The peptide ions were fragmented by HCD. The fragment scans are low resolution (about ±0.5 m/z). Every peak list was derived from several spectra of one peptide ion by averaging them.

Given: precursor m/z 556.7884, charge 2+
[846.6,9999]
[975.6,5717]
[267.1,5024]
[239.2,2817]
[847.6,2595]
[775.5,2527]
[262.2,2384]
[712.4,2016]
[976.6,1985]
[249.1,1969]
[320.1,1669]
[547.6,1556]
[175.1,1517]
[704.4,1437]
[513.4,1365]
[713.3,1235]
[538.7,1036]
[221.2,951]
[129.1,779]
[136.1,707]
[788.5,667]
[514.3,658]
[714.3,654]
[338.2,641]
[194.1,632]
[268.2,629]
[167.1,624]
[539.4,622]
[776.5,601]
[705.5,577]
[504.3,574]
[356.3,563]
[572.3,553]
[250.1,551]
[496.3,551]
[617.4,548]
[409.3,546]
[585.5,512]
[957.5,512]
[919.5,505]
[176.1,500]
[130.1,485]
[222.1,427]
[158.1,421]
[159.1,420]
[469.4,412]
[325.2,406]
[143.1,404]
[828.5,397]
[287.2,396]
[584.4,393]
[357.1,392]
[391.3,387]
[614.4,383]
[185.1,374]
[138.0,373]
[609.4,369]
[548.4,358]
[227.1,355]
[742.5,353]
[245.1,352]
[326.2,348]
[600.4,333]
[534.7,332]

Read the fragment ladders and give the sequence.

Precursor: m/z 556.7884; charge: 2+; neutral mass: 1111.562 Da.

We read the y series from the C-terminus, starting from water plus a proton (19.018):
y1 175.1: +156.1 = R
y2 262.2: +87.1 = S
y4 504.3: +242.1 = perhaps E + L/I, or K/Q + N (order unknown)
y5 617.4: +113.1 = L/I
y6 704.4: +87.0 = S
y7 775.5: +71.1 = A
y8 846.6: +71.1 = A
y9 975.6: +129.0 = E
Last y ion to MH+: 137.0 = H

b fragments, read from the N-terminus, starting with one proton (1.007):
b2 267.1: +266.1 = perhaps C + Y, or E + H (order unknown)
b3 338.2: +71.1 = A
b4 409.3: +71.1 = A
b5 496.3: +87.0 = S
b6 609.4: +113.1 = L/I

Sequence with mass gaps: HEAASL<242.1>SR. Any L could be I.

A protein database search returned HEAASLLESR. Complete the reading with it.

242.1 Da is LE, whose residues add up to 242.127.
Calculated mass 1111.562 Da; observed 1111.562 Da.

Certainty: 0.99
Fragment annotation:
175.1 y1
239.2 a2
249.1 b2-H2O
262.2 y2
267.1 b2
320.1 b3-H2O
338.2 b3
409.3 b4
496.3 b5
504.3 y4
547.6 precursor-H2O²⁺
600.4 y5-NH3
609.4 b6
617.4 y5
704.4 y6
705.5 y6+i
775.5 y7
776.5 y7+i
828.5 y8-H2O
846.6 y8
847.6 y8+i
957.5 y9-H2O
975.6 y9
976.6 y9+i